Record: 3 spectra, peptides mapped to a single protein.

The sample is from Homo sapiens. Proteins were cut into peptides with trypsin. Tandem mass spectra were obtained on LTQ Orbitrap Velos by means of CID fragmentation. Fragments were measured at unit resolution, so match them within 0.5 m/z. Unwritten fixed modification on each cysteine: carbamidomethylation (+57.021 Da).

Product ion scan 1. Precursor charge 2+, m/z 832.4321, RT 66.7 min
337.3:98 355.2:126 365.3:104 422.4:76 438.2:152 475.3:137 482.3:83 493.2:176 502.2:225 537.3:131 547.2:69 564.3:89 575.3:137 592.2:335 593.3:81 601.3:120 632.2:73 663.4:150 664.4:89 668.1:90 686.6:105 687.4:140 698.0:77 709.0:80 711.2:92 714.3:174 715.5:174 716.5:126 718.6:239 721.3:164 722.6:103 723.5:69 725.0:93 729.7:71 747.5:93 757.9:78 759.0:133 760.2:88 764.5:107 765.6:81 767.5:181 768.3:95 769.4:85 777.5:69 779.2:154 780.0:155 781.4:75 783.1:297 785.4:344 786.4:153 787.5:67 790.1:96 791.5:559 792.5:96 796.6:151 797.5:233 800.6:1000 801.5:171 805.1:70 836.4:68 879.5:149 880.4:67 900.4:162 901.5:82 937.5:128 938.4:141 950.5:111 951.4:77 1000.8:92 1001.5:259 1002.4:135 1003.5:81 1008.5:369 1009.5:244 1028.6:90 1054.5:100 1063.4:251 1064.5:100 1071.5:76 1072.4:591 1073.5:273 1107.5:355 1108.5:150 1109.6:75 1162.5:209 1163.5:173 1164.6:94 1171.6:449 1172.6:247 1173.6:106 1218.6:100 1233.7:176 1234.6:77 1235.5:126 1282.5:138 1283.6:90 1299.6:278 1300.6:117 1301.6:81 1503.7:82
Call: GLGHQVATDALVAM[+15.9949]EK[+8.0142]
Confidence: near certain
Ions assigned:
365.3 → b4
475.3 → b5-H2O
493.2 → b5
502.2 → y4
564.3 → a6
575.3 → b6-NH3
592.2 → b6
593.3 → b6+i
601.3 → y5
663.4 → b7
714.3 → y6
747.5 → y14^2
785.4 → y7
786.4 → y7+i
879.5 → b9
880.4 → b9+i
900.4 → y8
901.5 → y8+i
950.5 → b10
951.4 → b10+i
1001.5 → y9
1002.4 → y9+i
1063.4 → b11
1064.5 → b11+i
1072.4 → y10
1073.5 → y10+i
1162.5 → b12
1163.5 → b12+i
1171.6 → y11
1172.6 → y11+i
1233.7 → b13
1234.6 → b13+i
1282.5 → y12-NH3
1283.6 → y12-NH3+i
1299.6 → y12
1300.6 → y12+i

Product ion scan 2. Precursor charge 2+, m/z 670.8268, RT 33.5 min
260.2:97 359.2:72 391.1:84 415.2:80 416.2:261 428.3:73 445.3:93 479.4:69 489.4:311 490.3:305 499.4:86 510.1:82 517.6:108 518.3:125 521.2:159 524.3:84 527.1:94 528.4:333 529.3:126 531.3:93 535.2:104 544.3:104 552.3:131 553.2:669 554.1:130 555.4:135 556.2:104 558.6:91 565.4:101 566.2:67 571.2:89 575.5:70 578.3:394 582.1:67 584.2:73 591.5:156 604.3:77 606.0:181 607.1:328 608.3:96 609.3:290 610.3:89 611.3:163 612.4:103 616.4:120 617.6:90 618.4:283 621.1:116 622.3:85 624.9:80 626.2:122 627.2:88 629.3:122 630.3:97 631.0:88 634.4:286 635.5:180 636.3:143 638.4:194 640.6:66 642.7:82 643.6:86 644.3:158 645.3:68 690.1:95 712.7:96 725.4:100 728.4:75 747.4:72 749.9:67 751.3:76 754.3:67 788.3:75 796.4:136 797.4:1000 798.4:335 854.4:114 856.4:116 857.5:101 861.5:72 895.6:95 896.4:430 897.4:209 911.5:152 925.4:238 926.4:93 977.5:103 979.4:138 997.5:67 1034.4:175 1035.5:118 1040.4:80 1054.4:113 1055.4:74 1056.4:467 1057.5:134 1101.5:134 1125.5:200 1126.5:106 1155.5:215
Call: GQVCVMIHSGSR[+10.0083]
Confidence: near certain
Ions assigned:
416.2 → y4
428.3 → b4-NH3
445.3 → b4
527.1 → b5-NH3
535.2 → y5-H2O or b10^2
544.3 → b5
553.2 → y5
554.1 → y5+i
578.3 → y10^2
788.3 → b7
797.4 → y7
798.4 → y7+i
896.4 → y8
897.4 → y8+i
925.4 → b8
926.4 → b8+i
1056.4 → y9
1057.5 → y9+i
1155.5 → y10

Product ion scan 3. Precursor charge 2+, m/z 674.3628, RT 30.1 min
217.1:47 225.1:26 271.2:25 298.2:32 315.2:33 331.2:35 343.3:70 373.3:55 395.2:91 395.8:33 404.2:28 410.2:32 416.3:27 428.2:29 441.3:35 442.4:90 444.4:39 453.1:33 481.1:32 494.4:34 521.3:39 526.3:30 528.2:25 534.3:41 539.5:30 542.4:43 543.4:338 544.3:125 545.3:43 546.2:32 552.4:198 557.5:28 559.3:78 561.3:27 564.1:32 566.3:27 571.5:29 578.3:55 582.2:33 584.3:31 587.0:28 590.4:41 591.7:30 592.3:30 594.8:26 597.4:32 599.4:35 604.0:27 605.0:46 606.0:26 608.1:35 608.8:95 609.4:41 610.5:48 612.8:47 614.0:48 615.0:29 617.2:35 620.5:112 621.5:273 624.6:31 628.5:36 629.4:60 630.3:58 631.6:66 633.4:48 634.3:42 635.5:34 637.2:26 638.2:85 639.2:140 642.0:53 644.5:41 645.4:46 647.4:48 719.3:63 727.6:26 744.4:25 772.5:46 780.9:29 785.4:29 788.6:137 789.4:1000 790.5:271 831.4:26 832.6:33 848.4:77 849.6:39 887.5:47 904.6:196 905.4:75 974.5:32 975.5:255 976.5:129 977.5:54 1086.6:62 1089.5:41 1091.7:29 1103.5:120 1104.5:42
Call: MLQADPNK[+8.0142]VSAR[+10.0083]
Confidence: near certain
Ions assigned:
217.1 → a2
343.3 → y3
373.3 → b3
395.2 → y7^2
416.3 → a4
442.4 → y4
543.4 → y10-H2O^2
552.4 → y10^2
559.3 → b5
578.3 → y5
608.8 → y11^2
638.2 → b6-H2O
639.2 → b6-NH3
789.4 → y7
790.5 → y7+i
904.6 → y8
905.4 → y8+i
975.5 → y9
976.5 → y9+i
1103.5 → y10
1104.5 → y10+i

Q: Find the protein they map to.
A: RNA-splicing ligase RtcB homolog (RTCB, Q9Y3I0).

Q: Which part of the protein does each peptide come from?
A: MLQADPNKVSAR (199-210), GQVCVMIHSGSR (252-263), GLGHQVATDALVAMEK (264-279).

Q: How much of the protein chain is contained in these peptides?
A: Residue count: 40 covered of 505 total (8%).